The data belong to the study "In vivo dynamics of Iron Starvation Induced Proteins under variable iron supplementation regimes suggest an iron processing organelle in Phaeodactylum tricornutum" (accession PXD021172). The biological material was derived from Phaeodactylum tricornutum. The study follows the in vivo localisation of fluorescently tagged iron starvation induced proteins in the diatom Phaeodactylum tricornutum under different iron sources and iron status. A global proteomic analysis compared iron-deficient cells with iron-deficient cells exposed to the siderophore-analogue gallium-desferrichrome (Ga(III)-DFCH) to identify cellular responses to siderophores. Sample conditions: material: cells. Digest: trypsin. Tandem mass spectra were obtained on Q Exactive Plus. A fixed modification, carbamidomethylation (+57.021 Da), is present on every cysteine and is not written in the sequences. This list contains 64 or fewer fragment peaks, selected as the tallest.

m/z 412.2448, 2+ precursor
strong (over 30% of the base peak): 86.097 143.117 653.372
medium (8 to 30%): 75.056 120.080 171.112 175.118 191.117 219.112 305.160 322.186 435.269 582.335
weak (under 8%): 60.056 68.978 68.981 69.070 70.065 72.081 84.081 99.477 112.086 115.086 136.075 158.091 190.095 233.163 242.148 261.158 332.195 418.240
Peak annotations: 175.118 [y1 +R], 322.186 [y2 +F], 435.269 [y3 +L], 582.335 [y4 +F], 653.372 [y5 +A], 171.112 [b2 +GI], 242.148 [b3 +A], 158.091 [y1-NH3], 305.160 [y2-NH3], 418.240 [y3-NH3], 143.117 [a2], 191.117 [int(AF-CO)], 219.112 [int(AF)], 233.163 [int(FL-CO)], 261.158 [int(FL)], 332.195 [int(IAF)], 86.097 [Imm-L/I], 112.086 [Imm-R-NH3], 120.080 [Imm-F]
Peptide matches:
  GIAFLFR | confident
Elemental formula: C41H62N10O8
Precursor mass error: -0.2 ppm
Stretches of unproven order: G1-I2